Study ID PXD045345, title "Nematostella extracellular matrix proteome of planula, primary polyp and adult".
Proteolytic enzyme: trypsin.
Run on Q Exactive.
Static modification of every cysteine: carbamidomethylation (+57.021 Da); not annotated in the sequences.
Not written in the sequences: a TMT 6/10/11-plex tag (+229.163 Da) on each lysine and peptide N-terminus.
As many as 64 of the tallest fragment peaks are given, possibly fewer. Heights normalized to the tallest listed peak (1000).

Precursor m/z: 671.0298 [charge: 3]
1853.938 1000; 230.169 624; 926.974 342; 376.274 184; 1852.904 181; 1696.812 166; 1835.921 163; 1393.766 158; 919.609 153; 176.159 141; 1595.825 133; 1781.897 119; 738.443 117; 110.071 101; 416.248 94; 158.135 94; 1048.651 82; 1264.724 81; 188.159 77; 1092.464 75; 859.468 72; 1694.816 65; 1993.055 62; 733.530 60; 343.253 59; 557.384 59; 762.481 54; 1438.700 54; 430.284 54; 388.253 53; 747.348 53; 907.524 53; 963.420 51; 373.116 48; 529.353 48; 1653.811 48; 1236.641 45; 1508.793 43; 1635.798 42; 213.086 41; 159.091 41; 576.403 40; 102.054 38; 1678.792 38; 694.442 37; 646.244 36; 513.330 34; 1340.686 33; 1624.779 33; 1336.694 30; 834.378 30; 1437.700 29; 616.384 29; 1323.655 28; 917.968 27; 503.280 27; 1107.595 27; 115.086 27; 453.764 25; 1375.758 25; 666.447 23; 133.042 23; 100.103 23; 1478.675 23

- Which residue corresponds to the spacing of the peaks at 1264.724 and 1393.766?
  The observed gap, 129.042, agrees with the residue mass of glutamate (E), 129.043.

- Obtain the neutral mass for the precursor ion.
  Take the m/z, subtract 1.00728, multiply what remains by 3, and you get 2010.068 Da.

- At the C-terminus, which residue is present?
  Lysine, K.

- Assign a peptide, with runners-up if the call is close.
  WSDESEEWKK
Certainty: 99%

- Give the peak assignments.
  102.054 (Imm-E), 159.091 (Imm-W), 230.169 (intact tag), 376.274 (y1), 388.253 (a1), 416.248 (b1), 503.280 (b2), 733.530 (y2), 747.348 (b4), 834.378 (b5), 919.609 (y3), 963.420 (b6), 1048.651 (y4), 1092.464 (b7), 1264.724 (y6), 1375.758 (y7-H2O), 1393.766 (y7), 1508.793 (y8), 1595.825 (y9), 1635.798 (b9)

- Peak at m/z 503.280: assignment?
  The peak at m/z 503.280 is b2: the first 2 residues (WS), charge 1+.

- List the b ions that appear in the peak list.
  b1, b2, b4, b5, b6, b7 and b9.

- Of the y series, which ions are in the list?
  y1, y2, y3, y4, y6, y7, y8 and y9.